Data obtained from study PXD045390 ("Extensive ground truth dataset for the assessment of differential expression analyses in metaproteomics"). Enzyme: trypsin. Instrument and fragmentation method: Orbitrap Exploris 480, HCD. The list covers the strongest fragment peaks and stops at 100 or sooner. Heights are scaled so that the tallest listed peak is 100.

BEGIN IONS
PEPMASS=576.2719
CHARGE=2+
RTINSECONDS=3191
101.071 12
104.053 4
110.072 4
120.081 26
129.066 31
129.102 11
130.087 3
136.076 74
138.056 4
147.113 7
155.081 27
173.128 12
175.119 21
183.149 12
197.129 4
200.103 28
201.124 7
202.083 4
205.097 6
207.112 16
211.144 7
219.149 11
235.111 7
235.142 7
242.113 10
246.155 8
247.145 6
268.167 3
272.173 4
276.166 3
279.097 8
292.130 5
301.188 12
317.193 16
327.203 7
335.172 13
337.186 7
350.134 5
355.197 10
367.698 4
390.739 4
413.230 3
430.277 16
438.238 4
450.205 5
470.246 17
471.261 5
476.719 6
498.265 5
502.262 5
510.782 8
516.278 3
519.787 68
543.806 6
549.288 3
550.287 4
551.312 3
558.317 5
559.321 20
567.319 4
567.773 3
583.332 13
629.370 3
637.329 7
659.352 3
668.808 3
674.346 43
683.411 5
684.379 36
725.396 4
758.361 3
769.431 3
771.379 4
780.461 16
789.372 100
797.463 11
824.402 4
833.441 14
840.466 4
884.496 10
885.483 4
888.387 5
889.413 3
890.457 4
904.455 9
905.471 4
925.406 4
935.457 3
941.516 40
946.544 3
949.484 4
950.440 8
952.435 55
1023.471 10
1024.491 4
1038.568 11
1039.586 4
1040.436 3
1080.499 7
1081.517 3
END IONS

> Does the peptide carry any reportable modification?
No, nothing to report.

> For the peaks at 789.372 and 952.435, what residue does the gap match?
Gap 163.063: tyrosine (Y), residue mass 163.063.

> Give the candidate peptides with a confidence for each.
AGAYDDELAAR
Confidence: 99%

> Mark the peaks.
101.07 = a2; 129.07 = b2; 136.08 = immonium Y; 175.12 = y1; 200.10 = b3; 246.16 = y2; 292.13 = int(GAY); 317.19 = y3; 350.13 = int(AYD); 430.28 = y4; 476.72 = y8++; 559.32 = y5; 674.35 = y6; 789.37 = y7; 952.44 = y8; 1023.47 = y9; 1080.50 = y10
Likely interfering peptide: LPGSITIGHTR, 2+, precursor 576.33. Ions: 211.14 = b2; 268.17 = b3; 276.17 = y2; 355.20 = b4; 470.25 = y4; 583.33 = y5; 684.38 = y6; 797.46 = y7; 884.50 = y8; 941.52 = y9; 1038.57 = y10